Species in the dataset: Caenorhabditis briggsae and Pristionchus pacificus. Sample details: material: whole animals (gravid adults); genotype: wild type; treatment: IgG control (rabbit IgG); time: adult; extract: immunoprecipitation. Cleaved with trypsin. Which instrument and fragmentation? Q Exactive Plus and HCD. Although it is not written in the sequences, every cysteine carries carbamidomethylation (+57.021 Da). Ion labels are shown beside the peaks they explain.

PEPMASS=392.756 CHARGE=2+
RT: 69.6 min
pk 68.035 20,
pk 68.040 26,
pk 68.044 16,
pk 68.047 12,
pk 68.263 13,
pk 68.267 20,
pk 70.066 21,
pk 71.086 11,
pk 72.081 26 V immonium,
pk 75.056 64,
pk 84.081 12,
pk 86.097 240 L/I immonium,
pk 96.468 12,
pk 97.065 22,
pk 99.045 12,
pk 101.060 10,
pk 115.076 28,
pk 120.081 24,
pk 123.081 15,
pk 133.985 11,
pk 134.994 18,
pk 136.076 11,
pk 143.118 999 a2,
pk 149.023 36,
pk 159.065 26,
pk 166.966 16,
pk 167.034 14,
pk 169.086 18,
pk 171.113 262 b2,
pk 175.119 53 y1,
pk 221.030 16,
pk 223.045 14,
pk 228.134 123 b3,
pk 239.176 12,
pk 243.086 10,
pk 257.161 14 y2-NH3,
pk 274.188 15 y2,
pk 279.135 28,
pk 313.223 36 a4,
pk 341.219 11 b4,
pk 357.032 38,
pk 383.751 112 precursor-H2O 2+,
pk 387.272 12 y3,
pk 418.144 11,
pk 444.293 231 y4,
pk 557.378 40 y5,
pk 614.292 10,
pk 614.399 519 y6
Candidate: GIGLGIVR [50%]; else GIGLGLVR [50%]
Leucine and isoleucine cannot be told apart here.
Measured neutral mass: 783.497 Da